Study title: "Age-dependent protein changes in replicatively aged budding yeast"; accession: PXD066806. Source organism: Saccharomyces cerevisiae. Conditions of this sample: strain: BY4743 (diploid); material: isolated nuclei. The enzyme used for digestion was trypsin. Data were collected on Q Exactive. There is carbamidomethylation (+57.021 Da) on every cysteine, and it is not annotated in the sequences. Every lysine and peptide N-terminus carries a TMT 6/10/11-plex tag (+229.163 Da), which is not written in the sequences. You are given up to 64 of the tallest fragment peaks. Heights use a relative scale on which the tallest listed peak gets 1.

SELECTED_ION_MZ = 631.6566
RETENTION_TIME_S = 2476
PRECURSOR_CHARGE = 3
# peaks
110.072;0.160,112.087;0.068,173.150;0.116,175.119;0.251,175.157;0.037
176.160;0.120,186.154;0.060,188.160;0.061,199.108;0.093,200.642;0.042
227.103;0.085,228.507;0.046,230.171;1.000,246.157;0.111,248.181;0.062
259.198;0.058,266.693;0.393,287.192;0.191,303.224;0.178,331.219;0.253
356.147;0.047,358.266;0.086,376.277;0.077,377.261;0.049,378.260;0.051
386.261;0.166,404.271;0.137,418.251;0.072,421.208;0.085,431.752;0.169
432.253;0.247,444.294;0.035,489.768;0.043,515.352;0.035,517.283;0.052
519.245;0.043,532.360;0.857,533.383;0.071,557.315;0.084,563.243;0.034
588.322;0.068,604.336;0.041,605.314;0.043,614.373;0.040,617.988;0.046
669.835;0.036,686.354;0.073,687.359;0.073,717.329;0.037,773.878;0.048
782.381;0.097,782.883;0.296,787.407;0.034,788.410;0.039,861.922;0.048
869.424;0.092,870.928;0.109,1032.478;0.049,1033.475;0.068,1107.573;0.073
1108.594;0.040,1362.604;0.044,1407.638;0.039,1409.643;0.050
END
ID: TPEETEDTNDKR
Est. probability: 0.99
Alternative assignments: nothing close
Mods: only the fixed ones
Molecular formula: C72[13C]8H131N19[15N]2O31
Precursor error: -2.6 ppm
Explained intensity: 34%
Bonds covered: 7 of 11
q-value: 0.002
Observed mass: 1891.948 Da
Annotated peaks: 112.087 -> imm(R-NH3), 175.119 -> y1+, 230.171 -> tag ion, 266.693 -> y2++, 303.224 -> a1+, 331.219 -> b1+, 431.752 -> y5++, 515.352 -> y2-NH3+, 557.315 -> b3+, 686.354 -> b4+, 787.407 -> b5+